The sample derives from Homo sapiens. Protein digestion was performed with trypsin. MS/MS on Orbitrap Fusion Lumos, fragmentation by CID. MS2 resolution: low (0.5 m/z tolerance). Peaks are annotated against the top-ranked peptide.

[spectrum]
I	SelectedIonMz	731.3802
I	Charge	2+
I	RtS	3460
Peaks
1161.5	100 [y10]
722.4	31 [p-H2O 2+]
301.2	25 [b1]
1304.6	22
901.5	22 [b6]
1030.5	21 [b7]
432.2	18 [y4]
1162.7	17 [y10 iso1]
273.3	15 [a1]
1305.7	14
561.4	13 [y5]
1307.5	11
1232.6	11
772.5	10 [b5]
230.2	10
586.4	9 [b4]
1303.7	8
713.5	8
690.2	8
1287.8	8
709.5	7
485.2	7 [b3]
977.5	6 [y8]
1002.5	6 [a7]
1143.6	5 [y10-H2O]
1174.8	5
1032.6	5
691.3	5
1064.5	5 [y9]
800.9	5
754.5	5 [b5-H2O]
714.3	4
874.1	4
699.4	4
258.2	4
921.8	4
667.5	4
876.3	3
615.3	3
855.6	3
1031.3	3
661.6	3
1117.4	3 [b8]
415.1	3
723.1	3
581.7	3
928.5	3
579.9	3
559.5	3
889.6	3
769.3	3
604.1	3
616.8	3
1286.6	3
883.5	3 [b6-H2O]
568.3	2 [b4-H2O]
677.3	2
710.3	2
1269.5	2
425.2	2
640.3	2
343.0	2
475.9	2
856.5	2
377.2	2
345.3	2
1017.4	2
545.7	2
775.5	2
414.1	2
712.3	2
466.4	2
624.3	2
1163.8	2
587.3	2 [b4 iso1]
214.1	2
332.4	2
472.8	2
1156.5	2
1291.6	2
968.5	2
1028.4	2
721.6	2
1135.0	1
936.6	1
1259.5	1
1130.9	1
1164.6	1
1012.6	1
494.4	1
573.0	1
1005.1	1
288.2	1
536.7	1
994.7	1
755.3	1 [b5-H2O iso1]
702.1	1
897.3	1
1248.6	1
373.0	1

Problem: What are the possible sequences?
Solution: {"(+229.16)-APSTWEESGLR": 0.99}

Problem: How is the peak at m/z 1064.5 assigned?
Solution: At m/z 1064.5: y9, corresponding to the last 9 residues (STWEESGLR), charge 1+.

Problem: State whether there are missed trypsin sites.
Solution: It has none.

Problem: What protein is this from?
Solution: rRNA methyltransferase 3, mitochondrial (MRM3, Q9HC36), residues 83 to 93.

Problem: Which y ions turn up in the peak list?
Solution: y4, y5, y8, y9 and y10.